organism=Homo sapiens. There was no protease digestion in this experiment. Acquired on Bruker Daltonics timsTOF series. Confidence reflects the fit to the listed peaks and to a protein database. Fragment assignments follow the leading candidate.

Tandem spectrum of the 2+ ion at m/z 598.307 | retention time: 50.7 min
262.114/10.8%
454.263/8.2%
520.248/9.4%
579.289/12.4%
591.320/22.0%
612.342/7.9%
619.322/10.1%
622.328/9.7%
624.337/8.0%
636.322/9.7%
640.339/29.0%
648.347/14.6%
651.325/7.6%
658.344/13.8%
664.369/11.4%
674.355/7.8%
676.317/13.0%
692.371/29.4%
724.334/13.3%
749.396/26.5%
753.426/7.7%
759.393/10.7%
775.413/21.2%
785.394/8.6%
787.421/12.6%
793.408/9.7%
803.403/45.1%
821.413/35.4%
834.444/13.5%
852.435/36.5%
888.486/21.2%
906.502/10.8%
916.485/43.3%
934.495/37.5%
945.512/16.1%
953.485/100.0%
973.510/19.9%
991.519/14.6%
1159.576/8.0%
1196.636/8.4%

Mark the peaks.
  262.11 y2 +GW
  724.33 y5 +WYL
  852.44 y6 +K
  953.49 y7 +T
  658.34 b5
  821.41 b6 +Y
  934.50 b7 +L
  991.52 b8 +G
  520.25 y4-H2O
  454.26 b4-H2O
  640.34 b5-H2O
  803.40 b6-H2O
  916.49 b7-H2O
  973.51 b8-H2O
  793.41 a6
  906.50 a7
  579.29 internal-TKWY
  591.32 internal-KWYL

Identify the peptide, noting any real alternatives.
EITKWYLGW
How sure: 0.99

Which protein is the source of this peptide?
Tuftelin-interacting protein 11 (TFIP11, Q9UBB9), residues 678 to 686.

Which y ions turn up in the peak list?
y2, y5, y6 and y7.